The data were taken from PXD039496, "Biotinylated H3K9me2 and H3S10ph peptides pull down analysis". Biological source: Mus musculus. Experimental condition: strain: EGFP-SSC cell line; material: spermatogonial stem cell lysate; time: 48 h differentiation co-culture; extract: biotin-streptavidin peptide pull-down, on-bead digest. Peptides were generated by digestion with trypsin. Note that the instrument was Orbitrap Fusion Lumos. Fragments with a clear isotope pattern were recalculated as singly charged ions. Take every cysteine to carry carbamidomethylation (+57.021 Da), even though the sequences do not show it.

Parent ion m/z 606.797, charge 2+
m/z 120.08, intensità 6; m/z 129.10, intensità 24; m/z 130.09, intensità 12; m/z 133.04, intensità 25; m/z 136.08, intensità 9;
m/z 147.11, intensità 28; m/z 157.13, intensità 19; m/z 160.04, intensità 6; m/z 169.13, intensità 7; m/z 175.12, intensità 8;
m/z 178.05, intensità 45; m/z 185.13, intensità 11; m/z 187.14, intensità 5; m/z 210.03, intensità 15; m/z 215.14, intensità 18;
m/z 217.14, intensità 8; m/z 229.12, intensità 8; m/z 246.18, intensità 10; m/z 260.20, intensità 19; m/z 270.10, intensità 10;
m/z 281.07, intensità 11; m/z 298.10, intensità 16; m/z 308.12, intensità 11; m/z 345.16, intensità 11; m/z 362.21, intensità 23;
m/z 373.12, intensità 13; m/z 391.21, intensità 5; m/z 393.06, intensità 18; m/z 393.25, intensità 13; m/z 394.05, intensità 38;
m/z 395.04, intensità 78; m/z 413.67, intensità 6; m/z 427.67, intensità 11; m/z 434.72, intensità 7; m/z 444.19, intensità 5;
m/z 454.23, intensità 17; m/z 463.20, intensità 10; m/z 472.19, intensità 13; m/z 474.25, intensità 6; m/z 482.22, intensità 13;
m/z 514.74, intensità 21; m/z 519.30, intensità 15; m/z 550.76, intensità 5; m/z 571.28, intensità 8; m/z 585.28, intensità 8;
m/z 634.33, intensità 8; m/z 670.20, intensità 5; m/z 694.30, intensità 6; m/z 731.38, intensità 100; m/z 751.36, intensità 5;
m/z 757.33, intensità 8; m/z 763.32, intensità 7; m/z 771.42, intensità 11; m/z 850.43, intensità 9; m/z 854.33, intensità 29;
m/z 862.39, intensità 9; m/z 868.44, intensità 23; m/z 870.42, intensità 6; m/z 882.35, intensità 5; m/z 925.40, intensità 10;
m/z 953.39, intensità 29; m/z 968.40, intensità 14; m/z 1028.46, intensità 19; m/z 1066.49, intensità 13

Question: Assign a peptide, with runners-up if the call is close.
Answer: ALCHPDCVLK - very high, 99%

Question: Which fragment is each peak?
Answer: y(1)-H2O (129.10), y(1)-NH3 (130.09), C(cam) immonium (133.04), y(1) (147.11), a(2) (157.13), b(2) (185.13), y(2) (260.20), internal CH-CO (270.10), internal CH (298.10), b(3) (345.16), internal PDC (373.12), b(7)^2+ (427.67), y(7)^2+ (434.72), a(4) (454.23), internal PDCV (472.19), b(4) (482.22), y(8)^2+ (514.74), y(4) (519.30), y(9)^2+ (571.28), y(5) (634.33), b(6) (694.30), y(6) (731.38), y(7)-H2O (850.43), b(7) (854.33), y(7) (868.44), b(8) (953.39), y(8) (1028.46), b(9) (1066.49)

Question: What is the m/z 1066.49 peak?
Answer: Ion: b(9). m/z: 1066.49. Corresponds to the first 9 residues (ALCHPDCVL), charge 1+.